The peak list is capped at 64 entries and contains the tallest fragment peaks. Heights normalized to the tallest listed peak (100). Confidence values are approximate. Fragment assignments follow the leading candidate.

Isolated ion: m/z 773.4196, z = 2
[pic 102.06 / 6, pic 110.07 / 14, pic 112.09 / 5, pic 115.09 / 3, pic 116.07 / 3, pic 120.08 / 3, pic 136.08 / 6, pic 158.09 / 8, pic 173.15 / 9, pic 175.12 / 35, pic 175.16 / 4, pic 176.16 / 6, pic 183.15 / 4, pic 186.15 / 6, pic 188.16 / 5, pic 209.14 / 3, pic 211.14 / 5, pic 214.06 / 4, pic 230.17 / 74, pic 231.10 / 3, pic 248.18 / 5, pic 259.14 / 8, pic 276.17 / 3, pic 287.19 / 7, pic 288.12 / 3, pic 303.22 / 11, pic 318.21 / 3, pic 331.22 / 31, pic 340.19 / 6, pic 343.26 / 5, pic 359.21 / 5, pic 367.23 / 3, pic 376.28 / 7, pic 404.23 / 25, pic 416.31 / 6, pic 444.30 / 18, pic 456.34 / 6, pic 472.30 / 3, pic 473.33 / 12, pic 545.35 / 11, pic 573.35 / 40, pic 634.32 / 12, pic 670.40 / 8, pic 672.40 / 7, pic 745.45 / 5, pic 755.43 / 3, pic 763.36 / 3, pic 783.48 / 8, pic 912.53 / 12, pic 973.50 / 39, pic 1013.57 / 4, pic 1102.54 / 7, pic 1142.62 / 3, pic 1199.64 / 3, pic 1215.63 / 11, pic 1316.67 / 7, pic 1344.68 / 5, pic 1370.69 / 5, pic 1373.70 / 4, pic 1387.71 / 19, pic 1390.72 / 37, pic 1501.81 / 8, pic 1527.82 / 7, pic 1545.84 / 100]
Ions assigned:
- 102.06: imm(E)
- 112.09: imm(R-17)
- 158.09: y1-17
- 175.12: y1
- 183.15: int PL-28
- 211.14: int PL
- 230.17: intact tag
- 231.10: int ET
- 259.14: y2-17
- 276.17: y2
- 288.12: int TEG
- 303.22: a1
- 331.22: b1
- 340.19: int LEP
- 404.23: y4
- 416.31: a2
- 444.30: b2
- 545.35: a3
- 573.35: b3
- 634.32: y6
- 670.40: b4
- 763.36: y7
- 783.48: b5
- 912.53: b6
- 973.50: y9
- 1013.57: b7
- 1102.54: y10
- 1142.62: b8
- 1199.64: b9
- 1215.63: y11
- 1545.84: parent
Likeliest peptide: (+229.16)-TLEPLETEGATR (prob. 99%)
Calculated mass: 1544.8249 Da
Cleavages seen: 11 of 11
Protein match: Histone deacetylase 7 (HDAC7, Q8WUI4)
Position in protein: 116-127
Organism: Homo sapiens

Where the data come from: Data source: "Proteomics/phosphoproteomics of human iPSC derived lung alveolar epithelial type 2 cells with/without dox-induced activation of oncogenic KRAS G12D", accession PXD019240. Source organism: Homo sapiens. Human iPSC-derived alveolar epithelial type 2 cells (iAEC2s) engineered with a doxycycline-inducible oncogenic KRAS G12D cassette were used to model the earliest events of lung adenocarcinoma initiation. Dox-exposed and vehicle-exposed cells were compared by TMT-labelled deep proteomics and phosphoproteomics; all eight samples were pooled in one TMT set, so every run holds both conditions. Recorded for this sample: strain: iPSC line with NKX2-1 GFP and SFTPC tdTomato reporters; material: iPSC-derived alveolar epithelial type 2 cells; genotype: doxycycline-inducible KRAS G12D in AAVS1; extract: whole proteome; tmt mix: doxycycline vs vehicle. The proteins had been digested by trypsin. Measured on Q Exactive HF-X. Fragment peaks have been charge-reduced to 1+ wherever their charge could be determined.